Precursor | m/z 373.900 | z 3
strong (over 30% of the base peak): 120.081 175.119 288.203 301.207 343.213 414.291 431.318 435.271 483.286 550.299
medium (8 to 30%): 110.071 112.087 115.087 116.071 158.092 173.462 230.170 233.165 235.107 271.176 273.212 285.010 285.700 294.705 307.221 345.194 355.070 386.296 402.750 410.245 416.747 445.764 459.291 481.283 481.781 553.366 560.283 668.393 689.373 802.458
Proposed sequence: (tmt)-ALRDFLR
Confidence: 0.99
Elemental formula: C48[13C]4H87N14[15N]O12; Monoisotopic mass: 1118.6763 Da; Matched intensity: 68%; Cleavages seen: 6 of 6; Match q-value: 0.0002; Measured neutral mass: 1118.678 Da; Order not fixed by the main ion series: none
Marked peaks:
* 112.087 = imm. R-NH3
* 120.081 = imm. F
* 158.092 = y1-NH3
* 175.119 = y1
* 230.170 = whole tag
* 271.176 = y2-NH3
* 273.212 = a1
* 285.700 = b3++
* 288.203 = y2
* 301.207 = b1
* 343.213 = b4++
* 345.194 = y5-NH3++
* 386.296 = a2
* 410.245 = y6++
* 414.291 = b2
* 416.747 = b5++
* 435.271 = y3
* 550.299 = y4
* 553.366 = b3-NH3
* 668.393 = b4-NH3
* 689.373 = y5-NH3
* 802.458 = y6-NH3

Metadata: In terms of species, the sample is from Homo sapiens. Recorded for this sample: material: sperm from semen; clinical group: normal. Proteolysis was carried out with trypsin. Tandem mass spectra were obtained on Orbitrap Fusion by means of HCD fragmentation.